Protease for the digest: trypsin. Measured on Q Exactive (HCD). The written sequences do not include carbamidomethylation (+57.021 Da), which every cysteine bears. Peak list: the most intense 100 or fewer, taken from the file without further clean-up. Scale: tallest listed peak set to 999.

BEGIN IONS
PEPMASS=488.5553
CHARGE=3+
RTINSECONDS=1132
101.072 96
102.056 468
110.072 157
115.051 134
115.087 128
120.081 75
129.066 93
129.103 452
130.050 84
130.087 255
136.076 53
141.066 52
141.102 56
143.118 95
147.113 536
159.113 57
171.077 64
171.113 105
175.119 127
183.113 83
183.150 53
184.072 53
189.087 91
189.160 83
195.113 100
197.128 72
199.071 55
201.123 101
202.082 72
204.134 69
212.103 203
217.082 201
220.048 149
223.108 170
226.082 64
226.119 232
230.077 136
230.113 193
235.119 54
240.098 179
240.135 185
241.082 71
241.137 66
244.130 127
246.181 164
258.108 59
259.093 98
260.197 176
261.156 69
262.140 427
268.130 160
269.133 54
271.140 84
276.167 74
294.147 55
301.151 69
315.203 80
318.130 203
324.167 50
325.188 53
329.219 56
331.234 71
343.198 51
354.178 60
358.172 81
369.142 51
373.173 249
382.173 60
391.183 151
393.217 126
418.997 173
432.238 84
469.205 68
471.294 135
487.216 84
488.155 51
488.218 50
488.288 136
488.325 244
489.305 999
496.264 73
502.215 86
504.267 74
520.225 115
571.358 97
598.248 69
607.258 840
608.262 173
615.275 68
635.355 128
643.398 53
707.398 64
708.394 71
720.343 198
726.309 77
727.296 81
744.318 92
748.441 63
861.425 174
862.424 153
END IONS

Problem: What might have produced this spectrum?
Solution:
1) DK(+114.04)EQELSEEDK, 99%

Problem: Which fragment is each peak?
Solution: 147.113: y1, 262.140: y2, 391.183: y3, 520.225: y4, 607.258: y5, 720.343: y6, 358.172: b2, 615.275: b4, 744.318: b5, 129.103: y1-H2O, 130.087: y1-NH3, 244.130: y2-H2O, 373.173: y3-H2O, 502.215: y4-H2O, 171.077: b2-NH3^2, 469.205: b3-H2O, 598.248: b4-NH3, 726.309: b5-H2O, 727.296: b5-NH3, 101.072: Imm-Q, 102.056: Imm-E, 608.262: y5 13C

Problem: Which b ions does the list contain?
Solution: b2, b4 and b5.